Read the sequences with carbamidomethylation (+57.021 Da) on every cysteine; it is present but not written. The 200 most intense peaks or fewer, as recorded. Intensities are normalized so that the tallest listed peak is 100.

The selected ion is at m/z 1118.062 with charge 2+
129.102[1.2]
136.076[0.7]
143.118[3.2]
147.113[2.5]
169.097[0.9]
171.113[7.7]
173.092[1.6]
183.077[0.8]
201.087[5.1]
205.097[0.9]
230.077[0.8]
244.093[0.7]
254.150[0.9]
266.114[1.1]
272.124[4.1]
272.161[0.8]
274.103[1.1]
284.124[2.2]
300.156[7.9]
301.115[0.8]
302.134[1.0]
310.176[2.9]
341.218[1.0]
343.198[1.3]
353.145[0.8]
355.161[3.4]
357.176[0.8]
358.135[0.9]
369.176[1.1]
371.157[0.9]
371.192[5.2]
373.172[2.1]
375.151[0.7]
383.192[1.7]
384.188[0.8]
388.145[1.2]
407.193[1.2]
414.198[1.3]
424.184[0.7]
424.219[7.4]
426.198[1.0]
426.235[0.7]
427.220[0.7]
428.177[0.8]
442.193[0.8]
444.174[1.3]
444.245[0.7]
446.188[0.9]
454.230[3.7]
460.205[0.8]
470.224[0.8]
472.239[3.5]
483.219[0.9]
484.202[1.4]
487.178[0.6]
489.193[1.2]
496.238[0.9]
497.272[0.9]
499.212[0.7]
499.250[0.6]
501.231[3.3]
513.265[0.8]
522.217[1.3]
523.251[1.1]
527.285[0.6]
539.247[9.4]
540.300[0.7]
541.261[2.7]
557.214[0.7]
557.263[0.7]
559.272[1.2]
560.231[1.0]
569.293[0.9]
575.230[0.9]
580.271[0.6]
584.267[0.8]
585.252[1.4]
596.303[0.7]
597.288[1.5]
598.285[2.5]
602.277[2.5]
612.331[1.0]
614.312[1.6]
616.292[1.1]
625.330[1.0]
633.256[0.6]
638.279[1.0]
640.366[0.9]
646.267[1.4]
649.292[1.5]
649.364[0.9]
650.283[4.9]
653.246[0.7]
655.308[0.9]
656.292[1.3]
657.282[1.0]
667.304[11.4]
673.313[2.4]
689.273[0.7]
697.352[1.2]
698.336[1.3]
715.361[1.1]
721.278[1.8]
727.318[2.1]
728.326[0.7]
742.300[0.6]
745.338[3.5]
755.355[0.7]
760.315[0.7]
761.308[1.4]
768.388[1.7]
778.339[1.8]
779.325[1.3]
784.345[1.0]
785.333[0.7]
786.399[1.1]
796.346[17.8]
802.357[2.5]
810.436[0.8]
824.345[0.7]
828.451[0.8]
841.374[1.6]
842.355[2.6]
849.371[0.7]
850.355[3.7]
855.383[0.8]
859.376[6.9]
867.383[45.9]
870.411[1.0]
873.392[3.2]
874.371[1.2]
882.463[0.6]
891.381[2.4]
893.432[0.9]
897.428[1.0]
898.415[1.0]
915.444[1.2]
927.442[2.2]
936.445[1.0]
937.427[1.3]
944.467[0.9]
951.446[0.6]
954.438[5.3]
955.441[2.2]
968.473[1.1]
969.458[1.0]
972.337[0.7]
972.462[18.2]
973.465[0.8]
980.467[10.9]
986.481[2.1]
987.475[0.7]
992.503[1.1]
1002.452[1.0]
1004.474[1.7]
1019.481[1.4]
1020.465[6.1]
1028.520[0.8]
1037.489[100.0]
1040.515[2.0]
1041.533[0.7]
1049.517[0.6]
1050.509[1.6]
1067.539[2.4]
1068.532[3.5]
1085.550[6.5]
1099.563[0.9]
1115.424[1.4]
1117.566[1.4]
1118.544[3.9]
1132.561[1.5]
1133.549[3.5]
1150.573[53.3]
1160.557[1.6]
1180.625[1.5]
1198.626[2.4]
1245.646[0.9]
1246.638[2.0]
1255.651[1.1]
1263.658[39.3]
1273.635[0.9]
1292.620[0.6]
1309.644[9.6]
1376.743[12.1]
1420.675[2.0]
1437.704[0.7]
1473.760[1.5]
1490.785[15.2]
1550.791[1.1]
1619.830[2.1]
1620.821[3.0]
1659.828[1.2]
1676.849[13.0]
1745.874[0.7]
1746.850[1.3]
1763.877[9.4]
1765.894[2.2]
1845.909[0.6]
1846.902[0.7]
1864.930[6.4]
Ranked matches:
  VAEATSGENLLIGIAEQDNYK 0.99
Calculated monoisotopic mass: 2234.1067 Da | Intensity explained: 78% | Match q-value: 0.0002 | Observed mass: 2234.109 Da
Peak assignments:
147.113	y1
310.176	y2
424.219	y3
539.247	y4
667.304	y5
796.346	y6
867.383	y7
980.467	y8
1037.489	y9
1150.573	y10
1263.658	y11
1376.743	y12
1490.785	y13
1619.830	y14
1676.849	y15
1763.877	y16
1864.930	y17
1068.532	y20^2+
171.113	b2
300.156	b3
371.192	b4
472.239	b5
559.272	b6
616.292	b7
745.338	b8
859.376	b9
972.462	b10
1085.550	b11
1198.626	b12
1255.651	b13
129.102	y1-18
407.193	y3-17
522.217	y4-17
649.292	y5-18
650.283	y5-17
778.339	y6-18
779.325	y6-17
849.371	y7-18
850.355	y7-17
1019.481	y9-18
1020.465	y9-17
1132.561	y10-18
1133.549	y10-17
1245.646	y11-18
1246.638	y11-17
1473.760	y13-17
1659.828	y15-17
1745.874	y16-18
1746.850	y16-17
454.230	b5-18
541.261	b6-18
598.285	b7-18
841.374	b9-18
842.355	b9-17
1067.539	b11-18
1180.625	b12-18
143.118	a2
272.161	a3
343.198	a4
444.245	a5
944.467	a10
173.092	internal AT
183.077	internal AE-18
201.087	internal AE
230.077	internal DN
244.093	internal EN
272.124	internal AEA
274.103	internal SGE
284.124	internal EAT-18
301.115	internal GEN
302.134	internal EAT
341.218	internal NLL
357.176	internal ENL
358.135	internal QDN
373.172	internal AEAT
375.151	internal TSGE
388.145	internal SGEN
414.198	internal GENL
444.174	internal AEQD
487.178	internal EQDN
136.076	Imm-Y
973.465	b10 M+1
1620.821	y14 M+1

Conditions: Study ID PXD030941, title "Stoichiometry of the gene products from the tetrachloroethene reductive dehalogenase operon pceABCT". Proteins were proteolysed with trypsin. MS/MS acquired on Orbitrap Exploris 480.